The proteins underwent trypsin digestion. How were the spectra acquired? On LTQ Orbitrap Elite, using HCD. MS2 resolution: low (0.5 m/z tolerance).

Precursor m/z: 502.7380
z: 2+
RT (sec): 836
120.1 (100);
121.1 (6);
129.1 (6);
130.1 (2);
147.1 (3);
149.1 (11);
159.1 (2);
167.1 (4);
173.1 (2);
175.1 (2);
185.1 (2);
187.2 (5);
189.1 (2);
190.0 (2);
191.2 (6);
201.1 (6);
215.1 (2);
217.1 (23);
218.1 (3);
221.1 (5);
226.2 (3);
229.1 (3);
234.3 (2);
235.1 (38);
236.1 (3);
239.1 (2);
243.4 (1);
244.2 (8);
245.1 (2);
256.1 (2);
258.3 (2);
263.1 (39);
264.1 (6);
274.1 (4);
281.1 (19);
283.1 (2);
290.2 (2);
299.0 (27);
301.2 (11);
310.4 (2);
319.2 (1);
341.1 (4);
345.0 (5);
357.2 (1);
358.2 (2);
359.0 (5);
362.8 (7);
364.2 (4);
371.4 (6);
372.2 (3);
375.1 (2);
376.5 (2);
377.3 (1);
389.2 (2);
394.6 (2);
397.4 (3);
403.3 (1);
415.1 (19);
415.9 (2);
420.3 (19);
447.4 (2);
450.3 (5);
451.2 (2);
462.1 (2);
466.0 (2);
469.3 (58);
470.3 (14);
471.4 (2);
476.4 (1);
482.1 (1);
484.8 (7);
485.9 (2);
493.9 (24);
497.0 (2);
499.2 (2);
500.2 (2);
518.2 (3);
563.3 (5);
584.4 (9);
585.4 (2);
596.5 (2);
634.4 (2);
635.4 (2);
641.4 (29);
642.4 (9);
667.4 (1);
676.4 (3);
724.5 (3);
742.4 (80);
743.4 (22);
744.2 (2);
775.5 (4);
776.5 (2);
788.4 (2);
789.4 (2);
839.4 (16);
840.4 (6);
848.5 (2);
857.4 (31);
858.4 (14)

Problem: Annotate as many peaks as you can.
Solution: 147.1 -> y1+, 244.2 -> y2+, 301.2 -> y3+, 469.3 -> y5+, 584.4 -> y6+, 641.4 -> y7+, 742.4 -> y8+, 857.4 -> y9+, 263.1 -> b2+, 364.2 -> b3+, 858.4 -> b9+, 129.1 -> y1-H2O+, 226.2 -> y2-H2O+, 724.5 -> y8-H2O+, 839.4 -> y9-H2O+, 420.3 -> y9-H2O++, 518.2 -> b5-H2O+, 235.1 -> a2+, 676.4 -> a7+, 493.9 -> p-H2O++, 470.3 -> y5+ M+1, 585.4 -> y6+ M+1, 642.4 -> y7+ M+1, 743.4 -> y8+ M+1

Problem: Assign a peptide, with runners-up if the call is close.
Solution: FDTGDPAGPK
Conf.: very strong

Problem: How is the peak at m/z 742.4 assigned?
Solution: m/z 742.4 is due to y8+, that is, the last 8 residues (TGDPAGPK), charge 1+.